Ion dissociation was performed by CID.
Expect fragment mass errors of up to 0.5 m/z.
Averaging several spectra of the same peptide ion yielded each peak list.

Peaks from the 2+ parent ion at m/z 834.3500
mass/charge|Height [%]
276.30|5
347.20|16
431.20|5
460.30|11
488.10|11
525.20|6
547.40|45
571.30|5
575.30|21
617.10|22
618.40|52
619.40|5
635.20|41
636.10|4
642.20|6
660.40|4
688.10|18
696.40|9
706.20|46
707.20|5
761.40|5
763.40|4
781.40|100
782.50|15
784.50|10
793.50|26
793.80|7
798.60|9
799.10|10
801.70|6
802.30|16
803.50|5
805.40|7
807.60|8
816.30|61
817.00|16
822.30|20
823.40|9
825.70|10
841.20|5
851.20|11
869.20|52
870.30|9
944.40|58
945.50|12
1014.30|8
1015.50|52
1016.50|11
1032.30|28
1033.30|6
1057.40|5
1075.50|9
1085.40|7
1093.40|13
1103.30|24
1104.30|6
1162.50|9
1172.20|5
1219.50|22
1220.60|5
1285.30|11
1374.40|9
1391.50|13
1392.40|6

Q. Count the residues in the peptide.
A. Residues: 15.

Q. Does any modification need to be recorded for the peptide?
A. Yes - oxidation on M2 and oxidation on M6.

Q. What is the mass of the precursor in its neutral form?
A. Take the m/z, subtract 1.00728, multiply what remains by 2, and you get 1666.685 Da.

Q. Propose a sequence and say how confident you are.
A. EM(+15.99)GDGM(+15.99)AYYASLAEK (confidence 0.99)

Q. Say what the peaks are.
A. y2 (276.30), y3 (347.20), b4-H2O (431.20), y4 (460.30), b5-H2O (488.10), y5 (547.40), y6 (618.40), y6 isotope (619.40), b6-H2O (635.20), b6-H2O isotope (636.10), y13^2 (696.40), b7-H2O (706.20), b7-H2O isotope (707.20), y7-H2O (763.40), y7 (781.40), y7 isotope (782.50), b8-H2O (869.20), b8-H2O isotope (870.30), y8 (944.40), y8 isotope (945.50), y9 (1015.50), y9 isotope (1016.50), b9-H2O (1032.30), b9-H2O isotope (1033.30), a10 (1093.40), b10-H2O (1103.30), b10-H2O isotope (1104.30), y10 (1162.50), y11 (1219.50), y11 isotope (1220.60), b13-H2O or y13-NH3 (1374.40), y13 (1391.50)